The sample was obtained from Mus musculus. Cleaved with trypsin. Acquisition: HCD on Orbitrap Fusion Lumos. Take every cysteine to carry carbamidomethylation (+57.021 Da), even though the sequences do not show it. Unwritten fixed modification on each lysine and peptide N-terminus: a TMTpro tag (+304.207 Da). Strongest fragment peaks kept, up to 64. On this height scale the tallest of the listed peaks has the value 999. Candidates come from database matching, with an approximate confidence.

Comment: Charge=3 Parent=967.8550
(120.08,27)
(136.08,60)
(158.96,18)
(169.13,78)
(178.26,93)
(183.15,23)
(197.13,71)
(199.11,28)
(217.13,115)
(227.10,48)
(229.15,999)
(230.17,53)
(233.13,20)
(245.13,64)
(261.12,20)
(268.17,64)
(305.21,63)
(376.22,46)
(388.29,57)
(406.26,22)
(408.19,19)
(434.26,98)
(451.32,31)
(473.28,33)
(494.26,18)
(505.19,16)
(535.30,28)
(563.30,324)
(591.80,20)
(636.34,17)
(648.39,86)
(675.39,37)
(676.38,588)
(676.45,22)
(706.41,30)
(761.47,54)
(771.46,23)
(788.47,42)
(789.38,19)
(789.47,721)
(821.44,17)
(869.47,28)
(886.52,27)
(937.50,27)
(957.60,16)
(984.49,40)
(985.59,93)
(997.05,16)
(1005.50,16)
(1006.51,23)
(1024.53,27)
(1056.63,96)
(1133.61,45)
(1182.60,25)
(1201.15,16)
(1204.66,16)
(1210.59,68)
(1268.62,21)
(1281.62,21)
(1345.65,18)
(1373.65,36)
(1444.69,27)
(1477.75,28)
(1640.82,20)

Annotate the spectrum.
y2 +PL = 229.15, y3 +F = 376.22, y4 +P = 473.28, y5 +Y = 636.34, b1 +E = 434.26, b2 +E = 563.30, b3 +I = 676.38, b4 +I = 789.47, b5 +P = 886.52, b6 +V = 985.59, b7 +A = 1056.63, b12 2+ = 997.05, b15 2+ +SGE = 1133.61, b4-H2O = 771.46, a1 = 406.26, a2 = 535.30, a3 = 648.39, a4 = 761.47, a6 = 957.60, internal PV-CO = 169.13, internal PV = 197.13, internal PE-CO = 199.11, internal PF-CO = 217.13, internal PE = 227.10, internal YP-CO = 233.13, internal PF = 245.13, internal YP = 261.12, internal PVA = 268.17, internal YPF = 408.19, internal PVAPE = 494.26, internal PEYD = 505.19, internal KSGE = 706.41, internal PEYDK = 937.50, internal PEYDKS = 1024.53, F immonium = 120.08, Y immonium = 136.08, tag ion = 305.21

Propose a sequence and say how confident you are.
1. EEIIPVAPEYDKSGEYPFPL | 99%

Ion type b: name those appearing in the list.
b1, b2, b3, b4, b5, b6, b7, b12 and b15.